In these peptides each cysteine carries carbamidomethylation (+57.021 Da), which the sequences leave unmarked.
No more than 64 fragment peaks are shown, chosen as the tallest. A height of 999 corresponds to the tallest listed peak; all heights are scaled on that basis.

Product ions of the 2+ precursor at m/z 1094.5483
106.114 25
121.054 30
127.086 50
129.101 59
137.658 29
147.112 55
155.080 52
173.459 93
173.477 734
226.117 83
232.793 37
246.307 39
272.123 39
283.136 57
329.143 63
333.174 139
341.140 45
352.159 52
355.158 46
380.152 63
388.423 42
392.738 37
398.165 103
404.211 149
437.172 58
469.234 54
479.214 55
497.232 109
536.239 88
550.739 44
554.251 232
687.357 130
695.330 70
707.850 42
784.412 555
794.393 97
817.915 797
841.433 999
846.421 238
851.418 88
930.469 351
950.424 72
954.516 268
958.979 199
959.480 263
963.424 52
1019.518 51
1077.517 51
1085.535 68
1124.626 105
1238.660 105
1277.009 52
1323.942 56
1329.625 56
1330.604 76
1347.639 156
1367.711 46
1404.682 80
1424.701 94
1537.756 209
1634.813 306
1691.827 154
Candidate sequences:
1. GDVGPAGPP[+15.9949]GENGLIGPP[+15.9949]GLAGEK	moderate
Observed mass: 2187.082 Da
What each peak is: {"147.11": "y1 +K", "333.17": "y3 +GE", "404.21": "y4 +A", "687.36": "y7 +P[+15.9949]GL", "784.41": "y8 +P", "841.43": "y9 +G", "954.52": "y10 +I", "1124.63": "y12 +GL", "1238.66": "y13 +N", "1367.71": "y14 +E", "1424.70": "y15 +G", "1537.76": "y16 +P[+15.9949]", "1634.81": "y17 +P", "817.92": "y17^2", "1691.83": "y18 +G", "846.42": "y18^2", "930.47": "y20^2 +PA", "958.98": "y21^2 +G", "272.12": "b3 +GDV", "329.14": "b4 +G", "497.23": "b6 +PA", "554.25": "b7 +G", "950.42": "b11", "1347.64": "b15", "1404.68": "b16 +G", "129.10": "y1-18", "479.21": "b6-18", "536.24": "b7-18", "1329.63": "b15-18", "1330.60": "b15-17", "469.23": "a6", "1085.54": "parent-18^2", "127.09": "int GP-28", "155.08": "int GP", "226.12": "int GPA", "283.14": "int GPAG", "959.48": "y21^2 13C"}

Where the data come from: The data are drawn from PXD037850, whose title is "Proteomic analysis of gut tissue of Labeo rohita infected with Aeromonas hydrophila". Taxonomy: Labeo rohita. Sample details: material: intestine tissue; treatment: vehicle (PBS injection); time: 48 hours post infection. The protease here was trypsin. For these measurements the instrument was Orbitrap Fusion and fragmentation was done by HCD.